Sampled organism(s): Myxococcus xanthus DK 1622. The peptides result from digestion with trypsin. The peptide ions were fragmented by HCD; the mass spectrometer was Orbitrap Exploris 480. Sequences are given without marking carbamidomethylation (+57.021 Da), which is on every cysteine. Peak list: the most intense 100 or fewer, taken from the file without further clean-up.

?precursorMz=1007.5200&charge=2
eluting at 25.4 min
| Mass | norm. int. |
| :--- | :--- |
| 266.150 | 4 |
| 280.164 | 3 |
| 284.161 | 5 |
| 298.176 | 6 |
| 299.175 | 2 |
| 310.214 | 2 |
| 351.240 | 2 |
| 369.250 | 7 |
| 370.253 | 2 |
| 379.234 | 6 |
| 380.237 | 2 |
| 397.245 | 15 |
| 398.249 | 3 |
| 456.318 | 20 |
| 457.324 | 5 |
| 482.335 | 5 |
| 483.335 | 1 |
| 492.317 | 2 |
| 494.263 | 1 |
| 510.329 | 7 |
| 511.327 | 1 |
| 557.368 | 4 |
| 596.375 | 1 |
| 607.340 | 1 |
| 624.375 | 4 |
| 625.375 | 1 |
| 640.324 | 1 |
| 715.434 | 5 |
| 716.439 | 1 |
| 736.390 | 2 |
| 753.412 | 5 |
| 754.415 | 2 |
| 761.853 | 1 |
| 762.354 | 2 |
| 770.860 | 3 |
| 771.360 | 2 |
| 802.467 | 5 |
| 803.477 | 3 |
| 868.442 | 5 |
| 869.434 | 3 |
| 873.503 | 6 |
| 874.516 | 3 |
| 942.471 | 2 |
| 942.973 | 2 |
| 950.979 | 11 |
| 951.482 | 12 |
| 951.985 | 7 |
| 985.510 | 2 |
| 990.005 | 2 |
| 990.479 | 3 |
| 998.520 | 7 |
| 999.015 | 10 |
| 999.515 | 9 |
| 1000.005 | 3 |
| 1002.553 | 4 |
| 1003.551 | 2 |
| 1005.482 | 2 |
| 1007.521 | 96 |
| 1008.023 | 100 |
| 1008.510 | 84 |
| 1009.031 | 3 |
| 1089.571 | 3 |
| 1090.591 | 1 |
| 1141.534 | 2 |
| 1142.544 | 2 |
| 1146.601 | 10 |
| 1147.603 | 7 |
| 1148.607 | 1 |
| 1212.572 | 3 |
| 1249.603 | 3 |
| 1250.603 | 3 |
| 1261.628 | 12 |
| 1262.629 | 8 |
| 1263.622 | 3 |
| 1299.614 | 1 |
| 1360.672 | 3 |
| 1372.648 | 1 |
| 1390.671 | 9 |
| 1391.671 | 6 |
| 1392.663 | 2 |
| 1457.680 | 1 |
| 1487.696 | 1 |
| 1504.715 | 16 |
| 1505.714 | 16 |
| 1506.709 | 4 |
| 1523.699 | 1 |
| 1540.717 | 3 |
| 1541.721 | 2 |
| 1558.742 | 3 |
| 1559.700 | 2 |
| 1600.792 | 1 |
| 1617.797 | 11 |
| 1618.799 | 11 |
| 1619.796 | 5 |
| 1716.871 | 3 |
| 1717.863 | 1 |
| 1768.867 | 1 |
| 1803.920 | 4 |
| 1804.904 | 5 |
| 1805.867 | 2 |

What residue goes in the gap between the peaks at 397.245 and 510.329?
Observed 113.084, residue mass 113.084, matched to leucine or isoleucine (L/I).

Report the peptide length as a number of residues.
Residue count: 20.

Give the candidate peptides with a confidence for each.
LPSVLNEDGSEASGTTPIVK
Assignment confidence: secure

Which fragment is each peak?
internal PSV-18 266.150
b3-18 280.164
internal PSV 284.161
b3 298.176
internal PIV 310.214
a4 369.250
a4 iso1 370.253
b4-18 379.234
b4-18 iso1 380.237
b4 397.245
b4 iso1 398.249
y4 456.318
y4 iso1 457.324
a5 482.335
a5 iso1 483.335
b5-18 492.317
b5 510.329
y5 557.368
a6 596.375
b6-17 607.340
b6 624.375
b6 iso1 625.375
y7 715.434
y7 iso1 716.439
b7-17 736.390
b7 753.412
b7 iso1 754.415
y8 802.467
y8 iso1 803.477
b8 868.442
y9 873.503
y19-17^2+ 942.471
y19-17^2+ iso1 942.973
y19^2+ 950.979
y19^2+ iso1 951.482
y19^2+ iso2 951.985
y10-17 985.510
precursor-18^2+ 998.520
precursor-17^2+ 999.015
precursor-17^2+ iso1 999.515
y10 1002.553
y10 iso1 1003.551
precursor^2+ 1007.521
precursor^2+ iso1 1008.023
y11 1089.571
b11 1141.534
b11 iso1 1142.544
y12 1146.601
y12 iso1 1147.603
y12 iso2 1148.607
b12 1212.572
y13 1261.628
y13 iso1 1262.629
y13 iso2 1263.622
b13 1299.614
y14-18 1372.648
y14 1390.671
y14 iso1 1391.671
y14 iso2 1392.663
b15 1457.680
y15-17 1487.696
y15 1504.715
y15 iso1 1505.714
y15 iso2 1506.709
b16-18 1540.717
b16-18 iso1 1541.721
b16 1558.742
y16-17 1600.792
y16 1617.797
y16 iso1 1618.799
y16 iso2 1619.796
y17 1716.871
y17 iso1 1717.863
b18 1768.867
y18 1803.920